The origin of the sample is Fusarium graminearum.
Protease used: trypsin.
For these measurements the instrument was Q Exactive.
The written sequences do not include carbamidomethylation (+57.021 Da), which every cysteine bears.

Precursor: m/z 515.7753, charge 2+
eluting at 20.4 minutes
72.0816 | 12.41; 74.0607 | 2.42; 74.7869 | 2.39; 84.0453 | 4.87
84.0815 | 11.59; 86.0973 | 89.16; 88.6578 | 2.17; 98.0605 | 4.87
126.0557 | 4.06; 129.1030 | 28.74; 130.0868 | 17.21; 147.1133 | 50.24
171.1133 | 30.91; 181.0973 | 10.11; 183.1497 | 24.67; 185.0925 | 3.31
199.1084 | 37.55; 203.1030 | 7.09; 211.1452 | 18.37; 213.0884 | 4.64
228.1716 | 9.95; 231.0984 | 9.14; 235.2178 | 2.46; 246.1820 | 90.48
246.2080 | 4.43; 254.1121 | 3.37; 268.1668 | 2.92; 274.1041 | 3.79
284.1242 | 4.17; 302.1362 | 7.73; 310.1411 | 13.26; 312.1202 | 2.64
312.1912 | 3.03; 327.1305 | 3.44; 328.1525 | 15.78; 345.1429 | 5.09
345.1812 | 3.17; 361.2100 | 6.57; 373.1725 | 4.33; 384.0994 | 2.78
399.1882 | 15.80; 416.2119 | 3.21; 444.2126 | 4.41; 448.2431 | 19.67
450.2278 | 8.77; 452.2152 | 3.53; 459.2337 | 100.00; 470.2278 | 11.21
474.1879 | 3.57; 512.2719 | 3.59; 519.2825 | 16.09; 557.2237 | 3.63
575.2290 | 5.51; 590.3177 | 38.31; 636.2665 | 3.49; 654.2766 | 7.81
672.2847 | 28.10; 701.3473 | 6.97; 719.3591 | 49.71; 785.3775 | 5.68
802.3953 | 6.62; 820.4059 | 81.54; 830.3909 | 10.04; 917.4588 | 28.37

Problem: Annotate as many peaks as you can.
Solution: y1 +K at 147.1133, y2 +V at 246.1820, y3 +D at 361.2100, y4 +S at 448.2431, y5 +A at 519.2825, y6 +A at 590.3177, y7 +E at 719.3591, y8 +T at 820.4059, y9 +P at 917.4588, y9++ at 459.2337, b2 +IP at 211.1452, b3 +T at 312.1912, b5 +EA at 512.2719, b8 +ASD at 785.3775, y1-H2O at 129.1030, y1-NH3 at 130.0868, y2-H2O at 228.1716, y7-H2O at 701.3473, y8-H2O at 802.3953, y9-H2O++ at 450.2278, a2 at 183.1497, int(PT-CO) at 171.1133, int(PT-H2O) at 181.0973, int(PT) at 199.1084, int(TE-CO) at 203.1030, int(TE-H2O) at 213.0884, int(TE) at 231.0984, int(ASD) at 274.1041, int(TEA-H2O) at 284.1242, int(TEA) at 302.1362, int(PTE-H2O) at 310.1411, int(PTE) at 328.1525, int(AASD) at 345.1429, int(TEAA) at 373.1725, int(PTEA) at 399.1882, int(PTEAA) at 470.2278, immonium V at 72.0816, immonium T at 74.0607, immonium E-H2O at 84.0453, immonium K-NH3 at 84.0815, immonium L/I at 86.0973

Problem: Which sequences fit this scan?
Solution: IPTEAASDVK
Probability correct: 0.99